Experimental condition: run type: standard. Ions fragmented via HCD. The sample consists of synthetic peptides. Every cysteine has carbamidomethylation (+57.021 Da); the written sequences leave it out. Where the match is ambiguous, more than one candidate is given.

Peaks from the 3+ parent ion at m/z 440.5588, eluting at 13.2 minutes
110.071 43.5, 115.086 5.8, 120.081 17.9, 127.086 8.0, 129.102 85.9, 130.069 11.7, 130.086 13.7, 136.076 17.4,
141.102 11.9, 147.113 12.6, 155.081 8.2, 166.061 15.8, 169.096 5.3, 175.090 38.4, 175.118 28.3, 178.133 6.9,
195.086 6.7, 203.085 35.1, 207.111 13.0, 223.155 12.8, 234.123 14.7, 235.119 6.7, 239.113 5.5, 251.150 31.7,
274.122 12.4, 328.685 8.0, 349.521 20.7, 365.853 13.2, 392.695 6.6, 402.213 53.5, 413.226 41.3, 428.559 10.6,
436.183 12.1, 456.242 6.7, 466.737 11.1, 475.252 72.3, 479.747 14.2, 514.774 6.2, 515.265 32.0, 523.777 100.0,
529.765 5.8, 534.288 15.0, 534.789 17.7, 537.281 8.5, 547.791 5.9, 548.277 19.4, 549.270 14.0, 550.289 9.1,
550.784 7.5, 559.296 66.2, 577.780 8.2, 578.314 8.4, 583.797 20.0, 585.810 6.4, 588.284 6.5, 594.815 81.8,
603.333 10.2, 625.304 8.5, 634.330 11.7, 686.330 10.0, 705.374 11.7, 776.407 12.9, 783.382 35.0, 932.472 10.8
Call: MAAPPARPDHTR
Estimated confidence: 99%
PTMs: none
Mass error: -1.4 ppm
Explained intensity: 52%
Backbone bonds with an ion: 7 of 11
Neutral mass: 1318.655 Da
What each peak is: 175.118 = y1, 413.226 = y3, 625.304 = y5, 475.252 = y8(2+), 523.777 = y9(2+), 349.521 = y9(3+), 559.296 = y10(2+), 594.815 = y11(2+), 203.085 = b2, 274.122 = b3, 932.472 = y8-NH3, 466.737 = y8-NH3(2+), 514.774 = y9-H2O(2+), 515.265 = y9-NH3(2+), 550.289 = y10-H2O(2+), 550.784 = y10-NH3(2+), 585.810 = y11-H2O(2+), 175.090 = a2, 141.102 = int(AP-CO), 169.096 = int(AP), 239.113 = int(HT), 537.281 = int(PARPD), 634.330 = int(PPARPD), 110.071 = immonium H